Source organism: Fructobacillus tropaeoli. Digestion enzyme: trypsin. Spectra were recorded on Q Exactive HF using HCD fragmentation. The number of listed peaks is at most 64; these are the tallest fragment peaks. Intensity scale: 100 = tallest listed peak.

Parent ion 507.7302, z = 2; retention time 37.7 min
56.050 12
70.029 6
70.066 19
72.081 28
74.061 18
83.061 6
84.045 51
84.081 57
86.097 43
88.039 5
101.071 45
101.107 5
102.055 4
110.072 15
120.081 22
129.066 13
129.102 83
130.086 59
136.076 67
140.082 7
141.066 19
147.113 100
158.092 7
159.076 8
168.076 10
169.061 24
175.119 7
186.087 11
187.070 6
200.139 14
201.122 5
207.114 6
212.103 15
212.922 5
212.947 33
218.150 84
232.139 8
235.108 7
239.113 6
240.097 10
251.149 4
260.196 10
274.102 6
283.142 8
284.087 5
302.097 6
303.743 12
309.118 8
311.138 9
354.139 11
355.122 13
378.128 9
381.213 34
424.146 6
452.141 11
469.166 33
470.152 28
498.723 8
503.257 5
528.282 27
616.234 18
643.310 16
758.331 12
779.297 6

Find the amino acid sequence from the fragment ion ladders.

The precursor ion at m/z 507.7302 carries charge 2+, so its neutral mass is 1013.446 Da.

The y-ion series, read from the C-terminus, with a start of 19.018 (water plus a proton):
y1 147.113: +128.095 = K
y2 218.150: +71.037 = A
y3 381.213: +163.063 = Y
y4 528.282: +147.069 = F
y5 643.310: +115.028 = D
y6 758.331: +115.021 = D
MH+ - last y ion: 256.12 = tentatively Q + Q

These steps get as far as [256.12]DDFYAK, leaving the gaps open.

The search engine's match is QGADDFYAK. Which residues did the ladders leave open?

The gap of 256.12 is QGA, calculated 256.117.
Its calculated mass is 1013.445 Da, and the precursor gives 1013.446.

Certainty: 99%
Assignments: 84.045 Imm-Q-NH3, 84.081 Imm-K-NH3, 88.039 Imm-D, 101.071 a1, 101.107 Imm-K, 120.081 Imm-F, 129.066 internal-GA, 129.102 y1-H2O, 130.086 y1-NH3, 136.076 Imm-Y, 147.113 y1, 158.092 a2, 159.076 internal-AD-CO, 168.076 b2-H2O, 169.061 b2-NH3, 186.087 b2, 187.070 internal-AD, 200.139 y2-H2O, 201.122 y2-NH3, 207.114 internal-YA-CO, 218.150 y2, 235.108 internal-YA, 239.113 b3-H2O, 240.097 b3-NH3, 283.142 internal-FY-CO, 302.097 internal-ADD, 311.138 internal-FY, 354.139 b4-H2O, 355.122 b4-NH3, 378.128 internal-DDF, 381.213 y3, 469.166 b5-H2O, 470.152 b5-NH3, 498.723 parent-H2O++, 528.282 y4, 616.234 b6-H2O, 643.310 y5, 758.331 y6, 779.297 b7-H2O